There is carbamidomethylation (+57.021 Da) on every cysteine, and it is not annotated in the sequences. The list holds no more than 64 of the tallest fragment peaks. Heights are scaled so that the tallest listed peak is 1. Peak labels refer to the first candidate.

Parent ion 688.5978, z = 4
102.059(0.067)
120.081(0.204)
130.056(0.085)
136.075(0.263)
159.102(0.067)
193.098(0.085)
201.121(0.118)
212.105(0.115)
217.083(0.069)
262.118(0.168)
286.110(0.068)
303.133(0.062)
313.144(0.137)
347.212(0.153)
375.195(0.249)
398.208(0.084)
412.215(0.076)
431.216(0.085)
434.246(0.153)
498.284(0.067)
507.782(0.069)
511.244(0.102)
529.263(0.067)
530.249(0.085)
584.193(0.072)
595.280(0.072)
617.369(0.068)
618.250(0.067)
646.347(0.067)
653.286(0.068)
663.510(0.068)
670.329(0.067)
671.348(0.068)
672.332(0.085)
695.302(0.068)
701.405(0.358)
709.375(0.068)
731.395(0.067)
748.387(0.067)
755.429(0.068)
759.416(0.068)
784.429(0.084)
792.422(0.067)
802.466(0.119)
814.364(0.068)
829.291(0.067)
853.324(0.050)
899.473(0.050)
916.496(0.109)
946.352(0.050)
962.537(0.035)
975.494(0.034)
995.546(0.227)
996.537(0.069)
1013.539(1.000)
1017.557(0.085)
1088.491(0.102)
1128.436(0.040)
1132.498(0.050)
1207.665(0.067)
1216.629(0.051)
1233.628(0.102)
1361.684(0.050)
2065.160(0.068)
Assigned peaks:
  434.246 y3
  701.405 y6
  802.466 y7
  916.496 y8
  1013.539 y9
  1233.628 y11
  1361.684 y12
  262.118 b3
  759.416 b8
  784.429 y7-H2O
  995.546 y9-H2O
  996.537 y9-NH3
  1216.629 y11-NH3
  672.332 y12-H2O++
  899.473 b10-H2O
  212.105 int PN
  217.083 int SE
  120.081 imm F
  136.075 imm Y
ID: GGFLIAEATGVSESAQGYPNTPGIWTK, 0.90
Modifications: none; Elemental formula: C124H187N31O40; Mass error: +2.5 ppm; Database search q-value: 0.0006; Measured neutral mass: 2750.362 Da

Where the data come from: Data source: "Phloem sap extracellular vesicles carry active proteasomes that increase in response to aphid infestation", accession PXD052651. Origin (species): Cucumis melo var. momordica. The study characterises the proteome of extracellular vesicles isolated from melon phloem sap and asks how it changes in response to aphid infestation. Vesicle samples from aphid-infested and non-infested plants were analysed; each run holds two pooled samples, with two runs per condition. The sample: material: phloem sap extracellular vesicles. Protease for the digest: trypsin. Source instrument: TripleTOF 5600.